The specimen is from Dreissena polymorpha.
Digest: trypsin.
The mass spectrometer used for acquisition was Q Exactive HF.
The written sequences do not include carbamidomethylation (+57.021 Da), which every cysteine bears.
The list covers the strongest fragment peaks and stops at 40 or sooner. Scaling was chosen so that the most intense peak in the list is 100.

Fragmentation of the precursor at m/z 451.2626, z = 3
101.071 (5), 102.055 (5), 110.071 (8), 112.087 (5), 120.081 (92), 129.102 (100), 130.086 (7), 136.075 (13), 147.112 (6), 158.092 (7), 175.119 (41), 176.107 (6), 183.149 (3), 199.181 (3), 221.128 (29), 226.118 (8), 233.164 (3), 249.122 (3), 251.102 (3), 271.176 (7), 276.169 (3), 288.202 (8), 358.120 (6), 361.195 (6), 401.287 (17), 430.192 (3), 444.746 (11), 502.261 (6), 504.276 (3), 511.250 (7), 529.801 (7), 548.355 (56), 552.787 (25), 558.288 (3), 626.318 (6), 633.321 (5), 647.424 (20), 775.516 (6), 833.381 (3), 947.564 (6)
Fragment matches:
- y(1) +R, 175.119
- y(2) +I, 288.202
- y(3) +L, 401.287
- y(4) +F, 548.355
- y(5) +V, 647.424
- y(6) +K, 775.516
- y(8) +GD, 947.564
- b(2) +FK, 276.169
- y(1)-NH3, 158.092
- y(2)-NH3, 271.176
- y(9)-H2O++, 529.801
- internal KEGD, 430.192
- imm E, 102.055
- imm R-NH3, 112.087
- imm F, 120.081
Potential peptides:
#1 FKEGDKVFLIR, 0.99
Modifications: none
Elemental formula: C64H102N16O16
Error: -0.0 ppm
Observed mass: 1350.766 Da